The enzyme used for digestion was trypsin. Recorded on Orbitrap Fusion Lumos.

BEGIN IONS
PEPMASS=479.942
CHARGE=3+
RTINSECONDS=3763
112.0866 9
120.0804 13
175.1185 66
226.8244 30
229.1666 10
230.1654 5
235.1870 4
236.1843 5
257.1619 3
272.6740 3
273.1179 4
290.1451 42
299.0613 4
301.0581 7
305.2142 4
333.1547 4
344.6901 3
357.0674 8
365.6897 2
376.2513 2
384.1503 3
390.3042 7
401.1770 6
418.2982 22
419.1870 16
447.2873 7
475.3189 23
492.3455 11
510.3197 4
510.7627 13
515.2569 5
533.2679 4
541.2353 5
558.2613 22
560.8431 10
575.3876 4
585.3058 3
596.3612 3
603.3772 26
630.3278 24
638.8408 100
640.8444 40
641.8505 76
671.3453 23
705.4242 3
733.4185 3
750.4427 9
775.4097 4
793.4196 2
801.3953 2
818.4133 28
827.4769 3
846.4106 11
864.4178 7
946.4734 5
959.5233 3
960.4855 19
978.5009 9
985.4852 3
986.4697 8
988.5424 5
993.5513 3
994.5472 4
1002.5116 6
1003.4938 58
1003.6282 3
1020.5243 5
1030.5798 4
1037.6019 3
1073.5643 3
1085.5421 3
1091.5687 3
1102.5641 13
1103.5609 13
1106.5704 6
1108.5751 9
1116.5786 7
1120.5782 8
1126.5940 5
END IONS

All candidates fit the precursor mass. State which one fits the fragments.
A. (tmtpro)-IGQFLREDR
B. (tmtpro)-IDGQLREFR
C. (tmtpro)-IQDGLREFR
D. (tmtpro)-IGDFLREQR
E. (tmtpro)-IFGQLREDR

A.

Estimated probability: 0.99
Ions assigned: 112.0866 is imm R-NH3 | 120.0804 is imm F | 175.1185 is y1 | 273.1179 is y2-NH3 | 290.1451 is y2 | 305.2142 is intact tag | 333.1547 is internal GQF | 344.6901 is y5^2+ | 390.3042 is a1 | 401.1770 is y3-H2O | 418.2982 is b1 | 419.1870 is y3 | 475.3189 is b2 | 510.3197 is b6^2+ | 510.7627 is y8^2+ | 558.2613 is y4-NH3 | 575.3876 is a3 | 603.3772 is b3 | 671.3453 is y5-NH3 | 733.4185 is b4-NH3 | 750.4427 is b4 | 818.4133 is y6-NH3 | 946.4734 is y7-NH3 | 1002.5116 is y8-H2O | 1003.4938 is y8-NH3 | 1020.5243 is y8